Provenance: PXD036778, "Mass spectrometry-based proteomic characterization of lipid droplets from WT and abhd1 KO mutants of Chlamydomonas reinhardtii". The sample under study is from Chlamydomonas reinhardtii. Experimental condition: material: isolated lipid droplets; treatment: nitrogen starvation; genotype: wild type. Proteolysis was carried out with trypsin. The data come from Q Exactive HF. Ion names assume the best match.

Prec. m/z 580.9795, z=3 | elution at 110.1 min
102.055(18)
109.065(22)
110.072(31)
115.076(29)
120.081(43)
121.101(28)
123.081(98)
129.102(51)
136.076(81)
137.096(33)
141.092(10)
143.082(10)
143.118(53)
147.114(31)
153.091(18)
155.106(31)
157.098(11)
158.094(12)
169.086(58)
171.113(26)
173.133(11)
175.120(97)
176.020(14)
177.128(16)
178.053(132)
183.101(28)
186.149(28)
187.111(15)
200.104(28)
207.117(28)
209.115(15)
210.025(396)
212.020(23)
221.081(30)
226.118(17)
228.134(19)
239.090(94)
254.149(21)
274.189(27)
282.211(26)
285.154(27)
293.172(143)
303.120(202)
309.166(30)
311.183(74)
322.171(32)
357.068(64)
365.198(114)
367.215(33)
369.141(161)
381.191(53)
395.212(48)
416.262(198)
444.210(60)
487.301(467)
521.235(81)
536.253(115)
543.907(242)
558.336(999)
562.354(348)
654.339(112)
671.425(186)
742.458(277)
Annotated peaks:
- 558.336: y6
- 487.301: y5
- 742.458: y8
- 416.262: y4
- 671.425: y7
- 175.120: y1
- 143.118: a2
- 129.102: internal-VG-CO
- 200.104: internal-AQ
- 274.189: y2
- 285.154: internal-AAAA
- 171.113: b2
- 228.134: b3
- 102.055: immonium E
- 158.094: y1-NH3
- 157.098: internal-VG
- 143.082: internal-AA
Peptide candidates:
1. AVGAAQEAATEAIAAAAVR [99%]
Modified residues: none | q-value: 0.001 | Measured neutral mass: 1739.917 Da | Stretches of unproven order: A1-V2, A4-E11